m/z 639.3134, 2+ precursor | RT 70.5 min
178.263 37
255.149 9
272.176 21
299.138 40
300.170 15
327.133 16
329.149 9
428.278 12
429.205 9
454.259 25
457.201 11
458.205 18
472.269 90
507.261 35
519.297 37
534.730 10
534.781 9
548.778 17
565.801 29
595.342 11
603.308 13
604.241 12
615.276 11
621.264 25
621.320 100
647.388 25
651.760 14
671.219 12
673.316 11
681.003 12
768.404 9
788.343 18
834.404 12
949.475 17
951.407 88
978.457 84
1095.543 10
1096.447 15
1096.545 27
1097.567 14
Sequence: WLGSFKETFY (fairly high, 90%)
Modifications: none | Error: -0.5 ppm | Backbone bonds with an ion: 4 of 9 | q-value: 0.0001 | Order taken from the database: W1-L2, G3-S4, F5-T8
Assigned peaks: a2 272.176 | b2 300.170 | y2 329.149 | b9++ 548.778 | y6 834.404 | b8 949.475 | y8 978.457 | b9 1096.545

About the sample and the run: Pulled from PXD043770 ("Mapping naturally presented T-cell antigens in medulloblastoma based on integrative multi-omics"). Sample species: Homo sapiens. Experimental condition: material: brain tumor tissue; clinical group: medulloblastoma; extract: HLA class I immunoprecipitation (W6/32). The spectra come from peptides that were not subjected to protease digestion. Recorded with CID fragmentation (instrument: Orbitrap Fusion Lumos).